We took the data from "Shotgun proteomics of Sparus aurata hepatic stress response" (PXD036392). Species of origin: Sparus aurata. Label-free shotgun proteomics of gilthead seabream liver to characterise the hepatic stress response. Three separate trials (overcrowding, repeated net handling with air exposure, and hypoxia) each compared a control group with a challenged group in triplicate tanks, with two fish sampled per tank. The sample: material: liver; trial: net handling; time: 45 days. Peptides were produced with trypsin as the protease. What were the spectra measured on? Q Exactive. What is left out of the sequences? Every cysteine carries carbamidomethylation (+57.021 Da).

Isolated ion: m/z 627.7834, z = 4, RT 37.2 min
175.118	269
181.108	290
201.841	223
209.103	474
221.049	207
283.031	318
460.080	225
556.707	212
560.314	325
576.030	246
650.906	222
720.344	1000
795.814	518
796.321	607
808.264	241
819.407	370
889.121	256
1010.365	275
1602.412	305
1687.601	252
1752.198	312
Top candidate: HAALGENNCGHGEDAGVVCSANIR
Match confidence: 90%
Precursor mass error: +0.6 ppm
Matched intensity: 54%
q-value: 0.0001
From protein: Soluble scavenger receptor cysteine-rich domain-containing protein SSC5D (LOC115573554, A0A671VY82)
Observed mass: 2507.104 Da
Residues the ladder does not order: H1-A2, A3-G16, S20-I23
Interpreted peaks: {"y6": 720.344, "b16(2+) 13C": 796.321, "b16(2+)": 795.814, "b2": 209.103, "y7": 819.407, "y5": 560.314, "a2": 181.108, "y1": 175.118}